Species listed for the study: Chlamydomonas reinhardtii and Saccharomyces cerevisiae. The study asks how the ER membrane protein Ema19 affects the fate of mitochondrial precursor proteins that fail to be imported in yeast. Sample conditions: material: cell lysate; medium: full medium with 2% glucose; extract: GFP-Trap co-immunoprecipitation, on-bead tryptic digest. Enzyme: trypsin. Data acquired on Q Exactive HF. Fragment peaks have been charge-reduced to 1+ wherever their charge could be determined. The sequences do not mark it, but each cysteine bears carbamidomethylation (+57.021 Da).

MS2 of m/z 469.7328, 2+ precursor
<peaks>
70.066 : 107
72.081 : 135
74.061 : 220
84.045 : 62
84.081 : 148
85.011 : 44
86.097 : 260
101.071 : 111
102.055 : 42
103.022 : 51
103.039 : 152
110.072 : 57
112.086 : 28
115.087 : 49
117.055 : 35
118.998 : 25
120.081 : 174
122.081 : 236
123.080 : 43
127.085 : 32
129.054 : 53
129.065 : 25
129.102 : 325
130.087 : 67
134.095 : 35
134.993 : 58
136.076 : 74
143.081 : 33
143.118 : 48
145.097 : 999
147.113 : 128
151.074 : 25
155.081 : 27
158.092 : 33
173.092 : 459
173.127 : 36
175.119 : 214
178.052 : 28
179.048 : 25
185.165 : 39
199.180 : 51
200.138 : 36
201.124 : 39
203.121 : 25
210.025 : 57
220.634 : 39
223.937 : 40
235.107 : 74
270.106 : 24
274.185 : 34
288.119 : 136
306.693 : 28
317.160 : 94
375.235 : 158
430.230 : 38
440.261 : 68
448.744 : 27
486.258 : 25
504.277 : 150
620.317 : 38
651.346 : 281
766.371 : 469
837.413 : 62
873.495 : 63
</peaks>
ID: TADFETVR (99%)
Mods: none
Explained intensity: 56%
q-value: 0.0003
Fragment assignments:
imm V	72.08
a1	74.06
imm E-H2O	84.05
imm E	102.06
imm R-NH3	112.09
imm F	120.08
a2	145.10
b2-H2O	155.08
y1-NH3	158.09
b2	173.09
internal TV-CO	173.13
y1	175.12
internal TV	201.12
b3-H2O	270.11
y2	274.19
b3	288.12
y3	375.24
y4	504.28
y5	651.35
y6	766.37
y7	837.41